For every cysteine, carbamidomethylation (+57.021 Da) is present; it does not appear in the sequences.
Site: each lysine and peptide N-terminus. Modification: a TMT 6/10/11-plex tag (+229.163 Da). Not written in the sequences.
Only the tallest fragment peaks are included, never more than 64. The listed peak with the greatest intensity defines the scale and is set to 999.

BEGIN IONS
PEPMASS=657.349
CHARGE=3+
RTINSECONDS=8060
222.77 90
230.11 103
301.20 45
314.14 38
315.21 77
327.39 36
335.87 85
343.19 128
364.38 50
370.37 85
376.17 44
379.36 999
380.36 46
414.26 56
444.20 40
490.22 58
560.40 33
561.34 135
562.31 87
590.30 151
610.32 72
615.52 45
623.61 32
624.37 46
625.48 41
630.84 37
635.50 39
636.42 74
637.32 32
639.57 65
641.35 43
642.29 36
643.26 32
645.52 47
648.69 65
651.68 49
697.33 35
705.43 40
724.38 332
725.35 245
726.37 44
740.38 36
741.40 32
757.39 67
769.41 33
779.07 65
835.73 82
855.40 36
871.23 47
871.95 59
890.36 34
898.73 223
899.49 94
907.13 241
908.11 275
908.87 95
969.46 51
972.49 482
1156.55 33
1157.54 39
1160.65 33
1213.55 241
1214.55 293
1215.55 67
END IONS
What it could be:
#1 ALFYPYNDSPELRR, 99%
Modifications: only the fixed ones
Elemental formula: C88[13C]4H137N22[15N]O25
Cleavages seen: 8 of 13
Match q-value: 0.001
Measured neutral mass: 1969.025 Da
Peaks accounted for: 222.77 is y3^2+; 301.20 is b1; 314.14 is y2-NH3; 335.87 is y5^2+; 379.36 is y6^2+; 414.26 is b2; 444.20 is y3; 561.34 is b3; 705.43 is y11^2+; 724.38 is b4; 740.38 is y6-NH3; 757.39 is y6; 779.07 is y12^2+; 835.73 is y13^2+; 898.73 is b13^2+; 1213.55 is b8

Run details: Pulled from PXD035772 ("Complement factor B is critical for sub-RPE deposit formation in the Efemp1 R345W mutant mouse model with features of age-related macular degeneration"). Sample organism: Mus musculus. The enzyme used for digestion was trypsin. Mass spectrometer: Orbitrap Fusion Lumos. Fragmentation method: CID. MS2 resolution: low (0.5 m/z tolerance).